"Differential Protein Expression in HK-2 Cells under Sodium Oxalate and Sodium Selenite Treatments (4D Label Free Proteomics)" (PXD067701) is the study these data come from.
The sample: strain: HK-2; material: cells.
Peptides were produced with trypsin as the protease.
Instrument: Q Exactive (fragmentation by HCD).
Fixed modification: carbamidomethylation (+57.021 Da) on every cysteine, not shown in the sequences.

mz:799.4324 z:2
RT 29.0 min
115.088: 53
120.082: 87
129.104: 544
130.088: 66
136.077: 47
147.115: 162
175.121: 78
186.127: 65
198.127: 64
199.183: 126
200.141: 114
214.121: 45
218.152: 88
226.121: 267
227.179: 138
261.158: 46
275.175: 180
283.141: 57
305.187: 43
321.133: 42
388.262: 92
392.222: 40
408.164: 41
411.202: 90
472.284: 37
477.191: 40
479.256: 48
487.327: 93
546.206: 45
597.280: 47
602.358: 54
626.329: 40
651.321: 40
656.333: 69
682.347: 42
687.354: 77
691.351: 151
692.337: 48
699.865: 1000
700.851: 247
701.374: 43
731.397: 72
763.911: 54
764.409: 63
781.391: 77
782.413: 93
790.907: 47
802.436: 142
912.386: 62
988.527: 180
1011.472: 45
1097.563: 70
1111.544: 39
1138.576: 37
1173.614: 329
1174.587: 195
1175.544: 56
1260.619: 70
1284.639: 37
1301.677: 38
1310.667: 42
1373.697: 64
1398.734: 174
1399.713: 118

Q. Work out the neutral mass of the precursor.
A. (m/z − 1.00728) × 2 = 1596.850 Da.

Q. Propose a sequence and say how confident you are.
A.
1. AKPQGQWAEN[Deamidated]VLGAK (99%)

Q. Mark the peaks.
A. 699.87: y13^2+, 129.10: y1-H2O, 1173.61: y11, 988.53: y9, 275.18: y3, 1398.73: y13, 147.12: y1, 691.35: y13-NH3^2+, 802.44: y8, 200.14: b2, 487.33: y5, 388.26: y4, 411.20: int(PQGQ), 218.15: y2, 731.40: y7, 130.09: y1-NH3, 764.41: y14^2+ isotope, 763.91: y14^2+, 602.36: y6, 790.91: precursor-NH3^2+, 597.28: b11-NH3^2+, 682.35: b13-NH3^2+, 651.32: y12^2+, 1111.54: b10, 1301.68: y12, 1284.64: y12-NH3

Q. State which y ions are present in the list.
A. y1, y2, y3, y4, y5, y6, y7, y8, y9, y11, y12, y13 and y14.